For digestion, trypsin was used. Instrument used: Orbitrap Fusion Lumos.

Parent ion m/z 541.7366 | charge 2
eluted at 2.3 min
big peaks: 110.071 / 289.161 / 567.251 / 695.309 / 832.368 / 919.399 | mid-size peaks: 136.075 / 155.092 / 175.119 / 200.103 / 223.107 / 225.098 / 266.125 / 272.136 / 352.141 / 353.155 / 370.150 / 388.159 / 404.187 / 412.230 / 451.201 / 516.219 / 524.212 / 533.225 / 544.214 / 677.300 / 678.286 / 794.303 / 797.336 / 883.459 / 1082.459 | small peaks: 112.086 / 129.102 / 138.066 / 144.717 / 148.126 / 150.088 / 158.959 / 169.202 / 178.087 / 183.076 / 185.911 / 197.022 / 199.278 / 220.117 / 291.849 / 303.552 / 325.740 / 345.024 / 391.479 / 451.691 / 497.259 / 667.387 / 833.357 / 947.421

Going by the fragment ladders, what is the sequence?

Since the precursor at m/z 541.7366 has charge 2+, its neutral mass is 1081.459 Da.

y ladder from the C-terminus, baseline water + proton = 19.018:
y1 175.119: +156.101 = R
y2 289.161: +114.042 = N
y3 404.187: +115.026 = D
y4 567.251: +163.064 = Y
y5 695.309: +128.058 = Q
y6 832.368: +137.059 = H
y7 919.399: +87.031 = S
The last y ion falls 163.07 short of MH+, which corresponds to Y

b fragments, read from the N-terminus, starting with one proton (1.007):
b ion 388.159: +387.152 = unidentified residues
b ion 516.219: +128.060 = Q
b ion 794.303: +278.084 = a gap (could be D + Y, or M + M(+15.99), in either order)
(MH+ - H2O) less the final b ion: 270.15 = a gap (could be N + R, in either order)

Peptide: YSHQYDNR | calculated mass: 1081.458 Da.

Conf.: confident
Fragment annotation: {"110.071": "H immonium", "112.086": "R-NH3 immonium", "136.075": "Y immonium", "175.119": "y1", "223.107": "a2", "225.098": "internal SH", "266.125": "internal HQ", "272.136": "y2-NH3", "289.161": "y2", "353.155": "internal SHQ", "370.150": "b3-H2O", "388.159": "b3", "404.187": "y3", "451.201": "y7-H2O 2+", "451.691": "y7-NH3 2+", "516.219": "b4", "533.225": "precursor-NH3 2+", "544.214": "internal HQYD", "567.251": "y4", "677.300": "y5-H2O", "678.286": "y5-NH3", "695.309": "y5", "794.303": "b6", "832.368": "y6", "919.399": "y7", "1082.459": "precursor"}